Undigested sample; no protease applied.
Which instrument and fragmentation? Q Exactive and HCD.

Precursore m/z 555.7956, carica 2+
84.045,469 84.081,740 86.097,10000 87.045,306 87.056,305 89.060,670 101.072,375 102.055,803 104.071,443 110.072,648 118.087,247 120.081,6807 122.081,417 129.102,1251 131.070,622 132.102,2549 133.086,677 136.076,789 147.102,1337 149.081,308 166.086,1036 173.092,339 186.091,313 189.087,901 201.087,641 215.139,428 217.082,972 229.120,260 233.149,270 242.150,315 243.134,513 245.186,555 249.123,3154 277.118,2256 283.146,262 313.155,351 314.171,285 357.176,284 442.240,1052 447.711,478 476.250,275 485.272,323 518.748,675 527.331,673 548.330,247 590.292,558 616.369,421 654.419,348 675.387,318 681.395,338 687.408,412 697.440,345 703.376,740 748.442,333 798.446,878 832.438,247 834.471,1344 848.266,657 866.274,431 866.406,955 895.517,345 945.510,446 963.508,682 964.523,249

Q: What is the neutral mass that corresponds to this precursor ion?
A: First m/z − 1.00728, then × 2: 1109.577 Da.

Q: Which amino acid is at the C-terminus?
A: The residue is leucine or isoleucine (L/I).

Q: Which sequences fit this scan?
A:
1. FEFAKNELL 0.99

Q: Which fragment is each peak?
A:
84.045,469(immonium E-H2O) 84.081,740(immonium K-NH3) 86.097,10000(immonium L/I) 87.045,306(?) 87.056,305(immonium N) 89.060,670(?) 101.072,375(?) 102.055,803(immonium E) 104.071,443(?) 110.072,648(?) 118.087,247(?) 120.081,6807(immonium F) 122.081,417(?) 129.102,1251(?) 131.070,622(?) 132.102,2549(y1) 133.086,677(?) 136.076,789(?) 147.102,1337(?) 149.081,308(?) 166.086,1036(?) 173.092,339(?) 186.091,313(?) 189.087,901(?) 201.087,641(?) 215.139,428(internal-EL-CO) 217.082,972(?) 229.120,260(?) 233.149,270(?) 242.150,315(?) 243.134,513(internal-EL) 245.186,555(y2) 249.123,3154(a2) 277.118,2256(b2) 283.146,262(?) 313.155,351(?) 314.171,285(?) 357.176,284(internal-NEL) 442.240,1052(?) 447.711,478(?) 476.250,275(internal-EFAK) 485.272,323(internal-KNEL) 518.748,675(?) 527.331,673(?) 548.330,247(?) 590.292,558(?) 616.369,421(y5) 654.419,348(?) 675.387,318(?) 681.395,338(?) 687.408,412(y6) 697.440,345(?) 703.376,740(?) 748.442,333(?) 798.446,878(?) 832.438,247(?) 834.471,1344(y7) 848.266,657(?) 866.274,431(?) 866.406,955(b7) 895.517,345(?) 945.510,446(y8-H2O) 963.508,682(y8) 964.523,249(?)

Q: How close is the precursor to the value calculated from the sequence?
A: Calc. m/z 555.7951, error +0.8 ppm.

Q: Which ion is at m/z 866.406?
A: What appears at m/z 866.406 is b7, namely the first 7 residues (FEFAKNE), charge 1+.